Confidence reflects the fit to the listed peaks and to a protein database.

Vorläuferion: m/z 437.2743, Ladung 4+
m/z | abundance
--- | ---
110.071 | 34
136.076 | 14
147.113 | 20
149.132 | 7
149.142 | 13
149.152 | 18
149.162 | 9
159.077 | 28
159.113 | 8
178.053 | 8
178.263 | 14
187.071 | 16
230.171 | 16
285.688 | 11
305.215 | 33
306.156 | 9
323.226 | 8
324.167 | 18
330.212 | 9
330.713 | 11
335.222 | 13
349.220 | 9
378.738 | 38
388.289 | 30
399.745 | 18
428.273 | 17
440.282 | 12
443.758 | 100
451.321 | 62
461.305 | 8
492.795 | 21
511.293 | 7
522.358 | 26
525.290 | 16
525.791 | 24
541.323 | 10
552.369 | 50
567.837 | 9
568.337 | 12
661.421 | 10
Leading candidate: SVHK(tmtpro)VEPITK(tmtpro)
Probability: 99%
Modifications: a TMTpro tag on K4 and a TMTpro tag on K10; Chemical formula: C67[13C]14H138N16[15N]4O21; Matched intensity: 39%; Bond coverage: 7 of 9; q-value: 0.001; Source protein: Proteasome subunit alpha type-2 (Psma2, P49722); Residues: 61-70
Labelled peaks: 110.07 [imm(H)], 159.11 [a2], 305.22 [tag ion], 306.16 [b3-H2O], 324.17 [b3], 378.74 [b4 2+], 428.27 [b5 2+], 451.32 [y1], 492.80 [b6 2+], 541.32 [b7 2+], 552.37 [y2], 661.42 [internal K(tmtpro)VE]

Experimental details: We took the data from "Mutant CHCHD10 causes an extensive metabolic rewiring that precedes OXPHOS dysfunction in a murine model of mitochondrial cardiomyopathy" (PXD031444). The sample analysed here came from Mus musculus. Recorded for this sample: material: heart. Protease: trypsin. Instrument: Orbitrap Fusion Lumos, HCD.